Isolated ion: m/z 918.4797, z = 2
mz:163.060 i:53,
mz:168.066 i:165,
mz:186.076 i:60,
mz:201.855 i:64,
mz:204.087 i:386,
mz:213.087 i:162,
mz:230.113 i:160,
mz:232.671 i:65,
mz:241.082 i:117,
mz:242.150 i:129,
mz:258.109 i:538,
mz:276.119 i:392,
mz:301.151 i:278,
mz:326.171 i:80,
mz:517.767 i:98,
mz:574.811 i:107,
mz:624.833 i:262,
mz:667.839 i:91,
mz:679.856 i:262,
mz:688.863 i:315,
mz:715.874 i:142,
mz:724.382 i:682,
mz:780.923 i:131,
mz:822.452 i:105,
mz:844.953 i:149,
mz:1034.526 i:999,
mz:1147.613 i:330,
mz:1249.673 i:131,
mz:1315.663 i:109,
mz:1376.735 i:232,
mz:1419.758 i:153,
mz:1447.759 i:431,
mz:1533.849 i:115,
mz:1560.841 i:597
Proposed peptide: LKRSYSSPDITQALQE
Certainty: very strong
Calculated monoisotopic mass: 1834.9425 Da | Matched intensity: 79% | Bonds covered: 8 of 15 | Source protein: Ubiquitin carboxyl-terminal hydrolase 8 (Usp8, Q80U87) | Protein's organism: Mus musculus | Precursor neutral mass: 1834.945 Da | Order taken from the database: L1-S7, P8-D9
Ions assigned: internal PD at 213.09, internal TQ at 230.11, internal LQ at 242.15, y2-H2O at 258.11, y2 at 276.12, internal TQA at 301.15, internal PDI at 326.17, b9++ at 517.77, b11++ at 624.83, b12-H2O++ at 679.86, b12++ at 688.86, b13-NH3++ at 715.87, b13++ at 724.38, b14++ at 780.92, b7 at 822.45, b15++ at 844.95, b9 at 1034.53, b10 at 1147.61, a13 at 1419.76, b13 at 1447.76, b14 at 1560.84

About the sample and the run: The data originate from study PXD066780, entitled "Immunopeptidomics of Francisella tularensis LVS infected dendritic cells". The peptides went into the measurement without being digested by a protease. The mass spectrometer used for acquisition was Q Exactive.